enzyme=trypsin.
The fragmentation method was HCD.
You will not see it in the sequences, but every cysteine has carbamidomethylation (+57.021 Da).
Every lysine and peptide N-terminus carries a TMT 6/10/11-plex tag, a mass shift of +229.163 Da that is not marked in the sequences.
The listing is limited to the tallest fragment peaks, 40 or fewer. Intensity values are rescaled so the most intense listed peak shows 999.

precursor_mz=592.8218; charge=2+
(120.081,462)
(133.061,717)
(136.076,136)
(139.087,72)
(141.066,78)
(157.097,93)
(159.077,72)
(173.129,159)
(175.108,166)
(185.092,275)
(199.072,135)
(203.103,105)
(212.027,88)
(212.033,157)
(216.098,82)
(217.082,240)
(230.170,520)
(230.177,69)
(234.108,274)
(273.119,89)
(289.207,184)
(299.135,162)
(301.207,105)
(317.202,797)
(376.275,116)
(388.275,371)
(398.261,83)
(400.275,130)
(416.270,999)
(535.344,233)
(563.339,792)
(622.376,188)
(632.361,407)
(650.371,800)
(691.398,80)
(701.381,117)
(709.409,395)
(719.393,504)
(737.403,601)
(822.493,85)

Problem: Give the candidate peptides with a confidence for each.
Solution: SVFSSLTTN (0.99)

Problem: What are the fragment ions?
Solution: 133.06 y1 | 234.11 y2 | 317.20 b1 | 416.27 b2 | 563.34 b3 | 650.37 b4 | 737.40 b5 | 216.10 y2-18 | 217.08 y2-17 | 398.26 b2-18 | 632.36 b4-18 | 719.39 b5-18 | 289.21 a1 | 388.28 a2 | 535.34 a3 | 622.38 a4 | 709.41 a5 | 175.11 int TT-28 | 185.09 int TT-18 | 203.10 int TT | 120.08 imm. F | 230.17 intact tag